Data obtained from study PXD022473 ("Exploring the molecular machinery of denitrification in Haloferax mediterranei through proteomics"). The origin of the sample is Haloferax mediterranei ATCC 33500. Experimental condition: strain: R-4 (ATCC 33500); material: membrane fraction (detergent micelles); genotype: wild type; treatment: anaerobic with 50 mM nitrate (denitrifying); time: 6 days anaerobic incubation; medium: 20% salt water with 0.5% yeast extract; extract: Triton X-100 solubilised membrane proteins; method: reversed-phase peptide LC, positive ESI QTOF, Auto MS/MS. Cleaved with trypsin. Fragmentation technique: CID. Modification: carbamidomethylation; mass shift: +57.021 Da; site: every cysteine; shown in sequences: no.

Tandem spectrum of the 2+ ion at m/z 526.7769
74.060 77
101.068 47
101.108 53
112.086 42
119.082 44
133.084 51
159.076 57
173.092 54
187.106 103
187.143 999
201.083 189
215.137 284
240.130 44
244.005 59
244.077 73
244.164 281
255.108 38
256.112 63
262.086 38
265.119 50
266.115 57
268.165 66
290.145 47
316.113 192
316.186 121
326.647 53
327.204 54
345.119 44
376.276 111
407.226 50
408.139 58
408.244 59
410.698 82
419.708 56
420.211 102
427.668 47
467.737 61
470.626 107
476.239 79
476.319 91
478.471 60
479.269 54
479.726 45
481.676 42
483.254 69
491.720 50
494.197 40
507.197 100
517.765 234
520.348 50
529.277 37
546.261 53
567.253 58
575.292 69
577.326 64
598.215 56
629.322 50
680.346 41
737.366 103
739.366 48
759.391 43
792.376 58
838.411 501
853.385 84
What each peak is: a1 (74.06), immonium K (101.11), a2 (187.14), b2 (215.14), y2 (244.16), int. TC (262.09), b3 (316.19), y3 (407.23), y7-18^2+ (410.70), y7^2+ (419.71), y8-17^2+ (467.74), precursor-18^2+ (517.77), b5 (575.29), y5 (577.33), y6 (737.37), y7 (838.41)
Peptide call: TLTCVAYPK
Est. probability: 0.98
Monoisotopic mass: 1051.5372 Da
Precursor error: +1.9 ppm
Bond coverage: 6 of 8
From protein: (2Fe-2S)-binding protein (fdx, I3R5R2)
Protein positions: 175-183
Observed mass: 1051.539 Da
Termini: one end was not made by the enzyme
Order not shown by the fragments: T1-L2, P8-K9